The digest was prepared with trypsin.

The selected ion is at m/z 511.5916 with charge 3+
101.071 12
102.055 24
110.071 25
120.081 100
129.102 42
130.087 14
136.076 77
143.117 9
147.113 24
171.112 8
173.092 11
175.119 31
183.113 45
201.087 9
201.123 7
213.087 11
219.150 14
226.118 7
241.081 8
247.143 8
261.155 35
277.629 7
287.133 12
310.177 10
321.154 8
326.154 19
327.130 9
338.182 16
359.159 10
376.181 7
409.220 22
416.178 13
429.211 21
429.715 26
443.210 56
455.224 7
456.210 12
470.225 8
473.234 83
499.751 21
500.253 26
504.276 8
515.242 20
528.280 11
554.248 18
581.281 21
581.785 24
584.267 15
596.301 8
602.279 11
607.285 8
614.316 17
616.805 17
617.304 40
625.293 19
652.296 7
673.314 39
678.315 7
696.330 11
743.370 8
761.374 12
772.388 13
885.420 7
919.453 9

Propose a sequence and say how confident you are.
TGQEVVFVAEPDNK (confidence 99%)

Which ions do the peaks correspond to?
- imm(Q), 101.071
- imm(E), 102.055
- imm(F), 120.081
- y(1)-H2O, 129.102
- y(1)-NH3, 130.087
- y(1), 147.113
- y(2), 261.155
- b(3), 287.133
- int. PDN, 327.130
- y(3)-NH3, 359.159
- y(3), 376.181
- b(4), 416.178
- y(4)-H2O, 455.224
- y(4)-NH3, 456.210
- y(4), 473.234
- b(5), 515.242
- y(5)-H2O, 584.267
- b(6)-H2O, 596.301
- y(5), 602.279
- b(6), 614.316
- y(6), 673.314
- b(7)-H2O, 743.370
- b(7), 761.374
- y(7), 772.388
- y(8), 919.453

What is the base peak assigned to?
The peak at m/z 120.081 belongs to imm(F), i.e. the immonium ion of phenylalanine.